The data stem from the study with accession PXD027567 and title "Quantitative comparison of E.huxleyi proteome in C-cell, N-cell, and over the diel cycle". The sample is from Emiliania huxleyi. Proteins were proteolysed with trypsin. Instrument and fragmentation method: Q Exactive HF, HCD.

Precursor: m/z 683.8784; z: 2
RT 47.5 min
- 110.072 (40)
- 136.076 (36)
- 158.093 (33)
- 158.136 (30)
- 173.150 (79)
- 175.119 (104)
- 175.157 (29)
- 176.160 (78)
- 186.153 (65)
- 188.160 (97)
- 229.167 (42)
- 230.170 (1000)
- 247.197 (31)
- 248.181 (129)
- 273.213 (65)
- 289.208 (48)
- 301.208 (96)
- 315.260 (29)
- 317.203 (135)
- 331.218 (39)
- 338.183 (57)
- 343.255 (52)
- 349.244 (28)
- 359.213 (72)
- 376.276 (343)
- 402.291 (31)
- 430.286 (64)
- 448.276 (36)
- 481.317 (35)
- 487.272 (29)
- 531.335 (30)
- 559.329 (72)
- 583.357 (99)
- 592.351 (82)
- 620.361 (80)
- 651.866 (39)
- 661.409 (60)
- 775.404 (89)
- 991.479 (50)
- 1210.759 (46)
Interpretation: [+229.1629]-SLETDTDK[+229.1629], probability 0.95
Mods: a TMT 6/10/11-plex tag on the N-terminus and a TMT 6/10/11-plex tag on K8; Chemical formula: C52[13C]8H101N11[15N]2O22; Intensity explained: 54%
Identified fragments: {"230.170": "cleaved tag", "376.276": "y1", "317.203": "b1", "775.404": "b5", "592.351": "y3", "559.329": "b3", "430.286": "b2", "991.479": "b7", "289.208": "a1", "402.291": "a2", "531.335": "a3"}